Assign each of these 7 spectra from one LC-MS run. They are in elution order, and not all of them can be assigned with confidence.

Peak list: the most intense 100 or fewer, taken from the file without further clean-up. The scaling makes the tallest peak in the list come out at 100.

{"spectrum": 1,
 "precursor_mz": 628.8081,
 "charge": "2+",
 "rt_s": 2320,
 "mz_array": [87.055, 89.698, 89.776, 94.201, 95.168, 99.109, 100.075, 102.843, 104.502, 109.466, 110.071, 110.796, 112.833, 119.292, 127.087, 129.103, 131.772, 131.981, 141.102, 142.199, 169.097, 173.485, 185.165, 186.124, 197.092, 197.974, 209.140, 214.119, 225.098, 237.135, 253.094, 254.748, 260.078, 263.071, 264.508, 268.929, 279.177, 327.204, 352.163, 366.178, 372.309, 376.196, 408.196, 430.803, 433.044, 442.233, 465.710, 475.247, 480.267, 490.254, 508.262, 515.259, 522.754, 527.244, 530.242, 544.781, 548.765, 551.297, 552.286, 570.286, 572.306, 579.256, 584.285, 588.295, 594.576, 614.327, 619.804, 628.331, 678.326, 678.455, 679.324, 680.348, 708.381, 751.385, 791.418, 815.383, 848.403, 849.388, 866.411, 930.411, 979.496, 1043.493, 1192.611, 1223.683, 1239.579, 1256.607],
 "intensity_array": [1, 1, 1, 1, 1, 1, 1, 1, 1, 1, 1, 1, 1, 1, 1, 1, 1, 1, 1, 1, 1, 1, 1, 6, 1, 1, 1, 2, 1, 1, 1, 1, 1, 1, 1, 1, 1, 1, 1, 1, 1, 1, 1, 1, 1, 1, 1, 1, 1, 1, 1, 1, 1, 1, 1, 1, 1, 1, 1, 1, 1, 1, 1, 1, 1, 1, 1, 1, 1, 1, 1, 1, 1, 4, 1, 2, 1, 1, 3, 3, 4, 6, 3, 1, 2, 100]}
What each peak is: {"579.26": "y5", "678.33": "y6 +V", "815.38": "y7 +H", "408.20": "y7^2", "930.41": "y8 +D", "465.71": "y8^2", "1043.49": "y9 +I", "214.12": "b2 +NV", "327.20": "b3 +I", "442.23": "b4 +D", "475.25": "b8^2", "548.77": "b9^2 +M[Oxidation]", "584.29": "b10^2 +A", "515.26": "y5-CH4SO", "614.33": "y6-CH4SO", "751.39": "y7-CH4SO", "376.20": "y7-CH4SO^2", "866.41": "y8-CH4SO", "979.50": "y9-CH4SO", "197.09": "b2-NH3", "87.06": "a1", "186.12": "a2", "619.80": "prec-H2O^2", "1256.61": "prec", "110.07": "imm. H", "679.32": "y6 M+1"}
Top candidate: NVIDHVRDM[Oxidation]AA
Probability correct: 90%
Stretches of unproven order: N1-V2, R7-D8

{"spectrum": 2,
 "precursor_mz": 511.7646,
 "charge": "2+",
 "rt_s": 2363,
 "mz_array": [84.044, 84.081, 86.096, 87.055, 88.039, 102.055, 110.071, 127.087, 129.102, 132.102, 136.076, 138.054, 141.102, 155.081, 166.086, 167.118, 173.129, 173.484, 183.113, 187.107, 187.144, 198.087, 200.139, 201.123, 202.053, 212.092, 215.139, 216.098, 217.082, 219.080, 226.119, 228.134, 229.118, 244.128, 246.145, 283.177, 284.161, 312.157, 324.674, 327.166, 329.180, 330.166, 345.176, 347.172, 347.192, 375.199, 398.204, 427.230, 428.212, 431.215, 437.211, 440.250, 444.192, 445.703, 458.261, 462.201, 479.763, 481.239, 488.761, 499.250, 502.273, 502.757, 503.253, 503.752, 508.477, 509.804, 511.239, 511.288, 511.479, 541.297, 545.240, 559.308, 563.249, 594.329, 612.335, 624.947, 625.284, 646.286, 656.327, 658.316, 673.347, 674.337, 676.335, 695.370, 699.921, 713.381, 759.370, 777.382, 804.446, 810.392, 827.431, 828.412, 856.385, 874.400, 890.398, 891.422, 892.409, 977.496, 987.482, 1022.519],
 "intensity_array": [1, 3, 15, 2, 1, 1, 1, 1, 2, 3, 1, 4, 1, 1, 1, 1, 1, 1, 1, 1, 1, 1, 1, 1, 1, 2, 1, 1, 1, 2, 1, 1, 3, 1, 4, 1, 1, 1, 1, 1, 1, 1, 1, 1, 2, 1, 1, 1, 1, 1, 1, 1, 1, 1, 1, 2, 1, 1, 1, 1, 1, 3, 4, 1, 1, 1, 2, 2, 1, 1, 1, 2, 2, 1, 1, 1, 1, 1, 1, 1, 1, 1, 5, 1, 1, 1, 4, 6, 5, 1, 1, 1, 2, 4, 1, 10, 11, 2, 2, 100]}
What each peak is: {"132.10": "y1 +I", "246.15": "y2 +N", "347.19": "y3 +T", "804.45": "y7", "219.08": "b2 +AM[Oxidation]", "347.17": "b3 +K", "462.20": "b4 +D", "563.25": "b5 +T", "676.34": "b6 +L", "777.38": "b7 +T", "891.42": "b8 +N", "228.13": "y2-H2O", "229.12": "y2-NH3", "329.18": "y3-H2O", "330.17": "y3-NH3", "155.08": "b2-CH4SO", "283.18": "b3-CH4SO", "398.20": "b4-CH4SO", "444.19": "b4-H2O", "499.25": "b5-CH4SO", "545.24": "b5-H2O", "612.34": "b6-CH4SO", "658.32": "b6-H2O", "713.38": "b7-CH4SO", "759.37": "b7-H2O", "874.40": "b8-NH3", "437.21": "b8-H2O^2", "479.76": "prec-CH4SO^2", "502.76": "prec-H2O^2", "503.25": "prec-NH3^2", "1022.52": "prec", "327.17": "int. KDT-H2O", "345.18": "int. KDT", "431.22": "int. DTLT", "458.26": "int. KDTL", "84.08": "imm. K-NH3", "86.10": "imm. L/I", "87.06": "imm. N", "88.04": "imm. D", "503.75": "prec-NH3^2 M+1"}
Top candidate: AM[Oxidation]KDTLTNI
Probability correct: 99%
Stretches of unproven order: A1-M2

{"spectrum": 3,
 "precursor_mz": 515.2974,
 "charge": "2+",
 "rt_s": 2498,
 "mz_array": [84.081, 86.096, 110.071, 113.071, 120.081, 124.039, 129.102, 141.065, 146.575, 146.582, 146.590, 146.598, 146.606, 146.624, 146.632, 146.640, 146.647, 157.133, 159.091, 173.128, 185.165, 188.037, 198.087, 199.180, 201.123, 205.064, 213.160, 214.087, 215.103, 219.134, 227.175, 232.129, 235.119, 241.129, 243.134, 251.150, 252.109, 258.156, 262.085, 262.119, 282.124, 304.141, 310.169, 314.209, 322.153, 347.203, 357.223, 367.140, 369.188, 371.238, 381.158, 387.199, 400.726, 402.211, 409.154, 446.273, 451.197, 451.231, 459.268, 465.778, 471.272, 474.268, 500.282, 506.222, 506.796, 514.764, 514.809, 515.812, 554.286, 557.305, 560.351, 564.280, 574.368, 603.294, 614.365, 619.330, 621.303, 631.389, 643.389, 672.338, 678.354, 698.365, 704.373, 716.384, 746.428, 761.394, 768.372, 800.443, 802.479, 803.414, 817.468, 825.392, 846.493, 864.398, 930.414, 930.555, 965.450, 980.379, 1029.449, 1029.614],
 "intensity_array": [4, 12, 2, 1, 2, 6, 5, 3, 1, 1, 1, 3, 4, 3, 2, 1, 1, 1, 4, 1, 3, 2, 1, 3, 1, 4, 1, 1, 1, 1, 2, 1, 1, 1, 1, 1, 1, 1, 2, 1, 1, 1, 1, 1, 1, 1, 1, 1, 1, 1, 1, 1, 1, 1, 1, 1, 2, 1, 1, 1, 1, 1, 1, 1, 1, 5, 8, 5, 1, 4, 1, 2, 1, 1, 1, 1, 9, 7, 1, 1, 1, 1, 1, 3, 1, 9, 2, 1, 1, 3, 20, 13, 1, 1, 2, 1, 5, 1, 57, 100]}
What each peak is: {"232.13": "y2 +NV", "369.19": "y3 +H", "619.33": "y5 +HL", "310.17": "y5^2", "716.38": "y6 +P", "803.41": "y7 +S", "402.21": "y7^2", "227.18": "b2 +LL", "314.21": "b3 +S", "215.10": "y2-NH3", "643.39": "b6-H2O", "199.18": "a2", "86.10": "imm. L/I", "110.07": "imm. H"}
Top candidate: LLSPHLHNV
Probability correct: 90%
Stretches of unproven order: H5-L6, N8-V9
Probable second peptide in the scan: VIWGKVTRA, 2+, precursor 515.31. Ions: b2 213.16, y3 347.20, y4 446.27, y5 574.37, y6 631.39, y7 817.47, y8 930.56

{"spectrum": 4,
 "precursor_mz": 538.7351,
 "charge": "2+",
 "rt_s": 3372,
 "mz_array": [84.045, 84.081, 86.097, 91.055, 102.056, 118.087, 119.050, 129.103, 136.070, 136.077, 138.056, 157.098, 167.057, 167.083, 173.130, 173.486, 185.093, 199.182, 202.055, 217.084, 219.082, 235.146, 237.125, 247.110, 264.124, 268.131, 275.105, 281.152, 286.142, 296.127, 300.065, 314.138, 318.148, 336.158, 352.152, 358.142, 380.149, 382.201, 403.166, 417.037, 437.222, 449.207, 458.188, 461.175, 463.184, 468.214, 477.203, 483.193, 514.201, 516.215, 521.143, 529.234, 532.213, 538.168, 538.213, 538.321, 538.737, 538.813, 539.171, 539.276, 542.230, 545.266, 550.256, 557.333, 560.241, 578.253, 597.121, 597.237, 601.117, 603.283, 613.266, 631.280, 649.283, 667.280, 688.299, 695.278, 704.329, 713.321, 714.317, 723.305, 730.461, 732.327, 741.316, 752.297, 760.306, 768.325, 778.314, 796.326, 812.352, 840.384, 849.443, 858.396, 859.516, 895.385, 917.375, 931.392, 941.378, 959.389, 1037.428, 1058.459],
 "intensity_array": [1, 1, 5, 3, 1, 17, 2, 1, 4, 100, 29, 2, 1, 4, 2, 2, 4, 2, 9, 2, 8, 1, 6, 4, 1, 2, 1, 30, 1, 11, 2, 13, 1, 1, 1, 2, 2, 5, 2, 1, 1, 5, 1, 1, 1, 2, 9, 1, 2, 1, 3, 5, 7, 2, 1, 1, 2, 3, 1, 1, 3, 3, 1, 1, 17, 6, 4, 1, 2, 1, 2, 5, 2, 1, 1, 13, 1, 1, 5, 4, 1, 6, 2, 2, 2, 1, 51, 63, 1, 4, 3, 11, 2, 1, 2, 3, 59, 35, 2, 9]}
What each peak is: {"118.09": "y1 +V", "281.15": "y2 +Y", "382.20": "y3 +T", "545.27": "y4 +Y", "858.40": "y7 +PSE", "219.08": "b2 +AM[Oxidation]", "403.17": "b4 +PS", "532.21": "b5 +E", "695.28": "b6 +Y", "796.33": "b7 +T", "959.39": "b8 +Y", "840.38": "y7-H2O", "468.21": "b5-CH4SO", "514.20": "b5-H2O", "631.28": "b6-CH4SO", "732.33": "b7-CH4SO", "778.31": "b7-H2O", "941.38": "b8-H2O", "667.28": "a6", "768.33": "a7", "931.39": "a8", "538.74": "prec^2", "157.10": "int. PS-CO", "167.08": "int. PS-H2O", "185.09": "int. PS", "217.08": "int. SE", "296.13": "int. PSE-H2O", "314.14": "int. PSE", "380.15": "int. SEY", "461.18": "int. M[Oxidation]PSE", "477.20": "int. PSEY", "578.25": "int. PSEYT", "741.32": "int. PSEYTY", "84.05": "imm. E-H2O", "102.06": "imm. E", "136.08": "imm. Y"}
Top candidate: AM[Oxidation]PSEYTYV
Probability correct: 99%
Stretches of unproven order: A1-M2, P3-S4

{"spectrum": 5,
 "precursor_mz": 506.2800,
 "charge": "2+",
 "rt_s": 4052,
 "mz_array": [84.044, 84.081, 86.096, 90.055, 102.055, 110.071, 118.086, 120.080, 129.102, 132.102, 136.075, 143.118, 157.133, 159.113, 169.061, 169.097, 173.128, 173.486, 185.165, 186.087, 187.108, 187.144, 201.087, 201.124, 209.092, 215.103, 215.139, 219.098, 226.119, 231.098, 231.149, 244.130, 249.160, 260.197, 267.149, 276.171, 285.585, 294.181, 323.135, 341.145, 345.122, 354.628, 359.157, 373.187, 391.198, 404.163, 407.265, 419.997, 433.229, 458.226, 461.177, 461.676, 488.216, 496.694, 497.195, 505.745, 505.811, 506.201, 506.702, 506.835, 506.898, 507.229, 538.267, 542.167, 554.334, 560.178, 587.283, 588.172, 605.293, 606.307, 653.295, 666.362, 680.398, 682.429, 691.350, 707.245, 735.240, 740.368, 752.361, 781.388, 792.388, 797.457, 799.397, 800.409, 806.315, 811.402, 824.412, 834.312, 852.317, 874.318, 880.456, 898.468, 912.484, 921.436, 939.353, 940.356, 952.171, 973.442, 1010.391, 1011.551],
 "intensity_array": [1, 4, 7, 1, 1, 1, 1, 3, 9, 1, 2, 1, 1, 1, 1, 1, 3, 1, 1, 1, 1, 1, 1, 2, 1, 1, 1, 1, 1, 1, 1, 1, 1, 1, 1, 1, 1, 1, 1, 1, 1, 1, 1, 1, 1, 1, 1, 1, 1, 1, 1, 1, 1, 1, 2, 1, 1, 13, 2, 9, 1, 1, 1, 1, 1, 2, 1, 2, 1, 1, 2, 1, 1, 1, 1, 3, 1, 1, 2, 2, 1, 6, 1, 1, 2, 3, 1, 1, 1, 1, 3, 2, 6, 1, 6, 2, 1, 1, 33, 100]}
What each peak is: {"132.10": "y1 +L", "260.20": "y2 +K", "407.27": "y3 +F", "554.33": "y4 +F", "682.43": "y5 +K", "797.46": "y6 +D", "912.48": "y7 +D", "215.10": "b2 +VD", "458.23": "b4 +DK", "605.29": "b5 +F", "752.36": "b6 +F", "880.46": "b7 +K", "587.28": "b5-H2O", "187.11": "a2", "1011.55": "prec", "84.08": "imm. K-NH3", "86.10": "imm. L/I", "120.08": "imm. F"}
Top candidate: VDDKFFKL
Probability correct: 90%
Stretches of unproven order: none

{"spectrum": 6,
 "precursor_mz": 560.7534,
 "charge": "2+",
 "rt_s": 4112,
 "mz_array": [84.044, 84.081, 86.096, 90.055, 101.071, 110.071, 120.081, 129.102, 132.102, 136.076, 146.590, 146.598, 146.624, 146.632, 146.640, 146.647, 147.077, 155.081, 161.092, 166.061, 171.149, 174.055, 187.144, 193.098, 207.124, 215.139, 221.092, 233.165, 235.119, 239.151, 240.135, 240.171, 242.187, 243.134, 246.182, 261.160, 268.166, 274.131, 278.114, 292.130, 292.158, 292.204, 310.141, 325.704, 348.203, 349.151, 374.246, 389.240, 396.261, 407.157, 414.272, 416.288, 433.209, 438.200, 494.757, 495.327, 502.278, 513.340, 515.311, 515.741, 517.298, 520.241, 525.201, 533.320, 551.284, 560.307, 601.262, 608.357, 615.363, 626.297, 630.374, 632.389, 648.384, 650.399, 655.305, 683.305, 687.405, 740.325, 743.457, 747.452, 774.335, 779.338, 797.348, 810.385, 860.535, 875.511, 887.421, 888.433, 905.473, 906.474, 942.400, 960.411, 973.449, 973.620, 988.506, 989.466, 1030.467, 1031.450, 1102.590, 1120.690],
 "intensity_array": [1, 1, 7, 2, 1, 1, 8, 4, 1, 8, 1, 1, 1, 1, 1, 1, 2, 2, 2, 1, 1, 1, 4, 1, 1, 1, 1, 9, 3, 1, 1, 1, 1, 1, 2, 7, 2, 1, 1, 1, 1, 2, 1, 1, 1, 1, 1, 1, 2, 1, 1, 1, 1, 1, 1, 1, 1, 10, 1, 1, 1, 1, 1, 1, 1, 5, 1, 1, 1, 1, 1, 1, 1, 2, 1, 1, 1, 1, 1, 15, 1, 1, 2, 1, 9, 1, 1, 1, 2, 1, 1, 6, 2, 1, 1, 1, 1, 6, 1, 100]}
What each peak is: {"90.06": "y1 +A", "161.09": "y2 +A", "438.20": "y5 +GGY", "601.26": "y6 +Y", "221.09": "b2 +YG", "292.13": "b3 +A", "407.16": "b4 +D", "520.24": "b5 +L", "683.31": "b6 +Y", "740.33": "b7 +G", "797.35": "b8 +G", "960.41": "b9 +Y", "1031.45": "b10 +A", "779.34": "b8-H2O", "942.40": "b9-H2O", "193.10": "a2", "655.31": "a6", "86.10": "imm. L/I", "136.08": "imm. Y"}
Top candidate: YGADLYGGYAA
Probability correct: 65%
Other possibilities: YGADIYGGYAA, 25%
These differ only by I and L, which have the same mass.
Probable second peptide in the scan: FLLPHPGLKV, 2+, precursor 560.85. Ions: y2 246.18, b2 261.16, b3 374.25, y4 416.29, y5 513.34, b5 608.36, y6 650.40, y7 747.45, y8 860.54, b8 875.51, y9 973.62

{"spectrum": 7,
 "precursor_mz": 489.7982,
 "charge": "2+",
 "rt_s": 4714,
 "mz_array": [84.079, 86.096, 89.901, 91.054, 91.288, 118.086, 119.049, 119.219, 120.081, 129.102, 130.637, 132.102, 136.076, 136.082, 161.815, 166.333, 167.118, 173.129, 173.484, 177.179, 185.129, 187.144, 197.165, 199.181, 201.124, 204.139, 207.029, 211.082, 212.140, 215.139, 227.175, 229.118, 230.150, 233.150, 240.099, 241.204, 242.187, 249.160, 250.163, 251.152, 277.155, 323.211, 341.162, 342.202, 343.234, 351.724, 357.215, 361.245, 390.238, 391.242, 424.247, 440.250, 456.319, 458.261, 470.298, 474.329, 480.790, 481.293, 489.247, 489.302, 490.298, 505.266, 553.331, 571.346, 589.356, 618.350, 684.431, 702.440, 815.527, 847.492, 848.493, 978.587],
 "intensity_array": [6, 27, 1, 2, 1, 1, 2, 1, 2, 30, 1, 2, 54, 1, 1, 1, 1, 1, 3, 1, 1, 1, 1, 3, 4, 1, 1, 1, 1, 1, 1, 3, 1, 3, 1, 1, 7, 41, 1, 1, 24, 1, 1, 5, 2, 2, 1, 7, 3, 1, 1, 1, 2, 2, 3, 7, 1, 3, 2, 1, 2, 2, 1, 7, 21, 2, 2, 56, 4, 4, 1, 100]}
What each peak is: {"132.10": "y1 +I", "233.15": "y2 +T", "361.25": "y3 +K", "474.33": "y4 +I", "589.36": "y5 +D", "702.44": "y6 +I", "351.72": "y6^2", "815.53": "y7 +L", "277.16": "b2 +YL", "390.24": "b3 +I", "505.27": "b4 +D", "618.35": "b5 +I", "847.49": "b7 +KT", "424.25": "b7^2", "215.14": "y2-H2O", "343.23": "y3-H2O", "456.32": "y4-H2O", "571.35": "y5-H2O", "684.43": "y6-H2O", "249.16": "a2", "480.79": "prec-H2O^2", "978.59": "prec", "199.18": "int. LI-CO", "201.12": "int. ID-CO", "212.14": "int. KT-H2O", "227.18": "int. LI", "229.12": "int. ID", "230.15": "int. KT", "242.19": "int. IK", "342.20": "int. LID", "357.22": "int. DIK", "458.26": "int. DIKT", "470.30": "int. IDIK", "86.10": "imm. L/I", "136.08": "imm. Y", "250.16": "a2 M+1", "391.24": "b3 M+1", "848.49": "b7 M+1"}
Top candidate: YLIDIKTI
Probability correct: 99%
Stretches of unproven order: none

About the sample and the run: Sample origin: Homo sapiens. Experimental condition: run type: fraction series; strain: SK-N-MC expressing HLA-A*02:01; material: cells; health: Ewing sarcoma; treatment: untreated; extract: HLA class I peptides (bb7.2 immunoprecipitation); fraction: 8. No protease step here; the peptides were measured undigested. Analysis was carried out on Orbitrap Fusion.